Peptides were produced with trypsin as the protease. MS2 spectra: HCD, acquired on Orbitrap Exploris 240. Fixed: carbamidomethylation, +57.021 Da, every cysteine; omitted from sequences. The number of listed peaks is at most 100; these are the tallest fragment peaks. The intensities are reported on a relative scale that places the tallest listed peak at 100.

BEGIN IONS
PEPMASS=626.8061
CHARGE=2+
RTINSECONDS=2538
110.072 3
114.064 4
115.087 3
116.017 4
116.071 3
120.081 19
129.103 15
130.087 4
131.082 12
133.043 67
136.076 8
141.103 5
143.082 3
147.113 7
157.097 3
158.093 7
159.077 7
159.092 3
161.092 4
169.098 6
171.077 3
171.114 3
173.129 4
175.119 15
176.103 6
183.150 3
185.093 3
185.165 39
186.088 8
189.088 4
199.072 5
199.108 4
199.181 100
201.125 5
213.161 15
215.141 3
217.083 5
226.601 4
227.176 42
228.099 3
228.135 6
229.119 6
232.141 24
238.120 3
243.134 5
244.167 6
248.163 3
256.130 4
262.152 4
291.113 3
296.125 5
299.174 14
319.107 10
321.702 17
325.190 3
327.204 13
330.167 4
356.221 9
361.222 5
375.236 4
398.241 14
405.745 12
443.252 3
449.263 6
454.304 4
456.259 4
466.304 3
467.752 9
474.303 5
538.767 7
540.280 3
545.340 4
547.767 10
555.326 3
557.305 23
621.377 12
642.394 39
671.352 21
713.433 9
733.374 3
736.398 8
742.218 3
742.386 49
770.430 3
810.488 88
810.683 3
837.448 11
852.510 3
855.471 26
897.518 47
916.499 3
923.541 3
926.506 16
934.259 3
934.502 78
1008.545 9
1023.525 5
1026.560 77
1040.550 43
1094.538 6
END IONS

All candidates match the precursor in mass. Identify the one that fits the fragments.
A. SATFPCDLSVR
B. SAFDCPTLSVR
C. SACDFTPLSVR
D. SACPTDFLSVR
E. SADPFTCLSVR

D
b and y ions that find a matching peak: 6 for A, 6 for B, 9 for C, 12 for D and 6 for E.

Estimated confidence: 0.99
Fragment ions: 120.081 (imm. F) | 131.082 (a2) | 133.043 (imm. C(cam)) | 158.093 (y1-NH3) | 159.077 (b2) | 175.119 (y1) | 291.113 (a3) | 319.107 (b3) | 361.222 (y3) | 467.752 (y8++) | 474.303 (y4) | 538.767 (y9-H2O++) | 547.767 (y9++) | 621.377 (y5) | 736.398 (y6) | 837.448 (y7) | 916.499 (y8-H2O) | 934.502 (y8) | 1094.538 (y9)